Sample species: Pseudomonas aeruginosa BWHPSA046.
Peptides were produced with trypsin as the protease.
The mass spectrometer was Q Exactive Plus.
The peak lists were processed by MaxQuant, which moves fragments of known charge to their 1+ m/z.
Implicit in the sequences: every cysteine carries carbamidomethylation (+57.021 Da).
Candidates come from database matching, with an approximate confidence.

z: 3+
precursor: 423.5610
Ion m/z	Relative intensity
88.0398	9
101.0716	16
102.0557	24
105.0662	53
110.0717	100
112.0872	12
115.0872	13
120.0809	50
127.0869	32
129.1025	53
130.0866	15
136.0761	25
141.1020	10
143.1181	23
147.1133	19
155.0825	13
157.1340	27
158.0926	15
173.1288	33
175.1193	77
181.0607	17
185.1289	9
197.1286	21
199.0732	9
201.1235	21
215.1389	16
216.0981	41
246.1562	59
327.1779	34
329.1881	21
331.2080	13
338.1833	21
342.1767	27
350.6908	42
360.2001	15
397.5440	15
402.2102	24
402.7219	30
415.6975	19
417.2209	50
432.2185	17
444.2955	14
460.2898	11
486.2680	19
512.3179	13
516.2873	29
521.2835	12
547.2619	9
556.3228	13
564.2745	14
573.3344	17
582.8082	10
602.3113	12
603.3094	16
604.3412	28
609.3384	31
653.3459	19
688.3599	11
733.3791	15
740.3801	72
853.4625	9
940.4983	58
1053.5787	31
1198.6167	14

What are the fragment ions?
{"175.1193": "y1", "417.2209": "y3", "516.2873": "y4", "653.3459": "y5", "327.1779": "y5²⁺", "740.3801": "y6", "853.4625": "y7", "940.4983": "y8", "1053.5787": "y9", "216.0981": "b2", "158.0926": "y1-NH3", "582.8082": "y10-NH3²⁺", "199.0732": "b2-NH3", "338.1833": "int LSH", "342.1767": "int VNQ", "101.0716": "Q immonium", "110.0717": "H immonium", "112.0872": "R-NH3 immonium"}

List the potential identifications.
1. SQLSLSHVNQR, 99%

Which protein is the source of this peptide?
Two-component response regulator PprB (pprB, Q9HWA4), residues 137 to 147.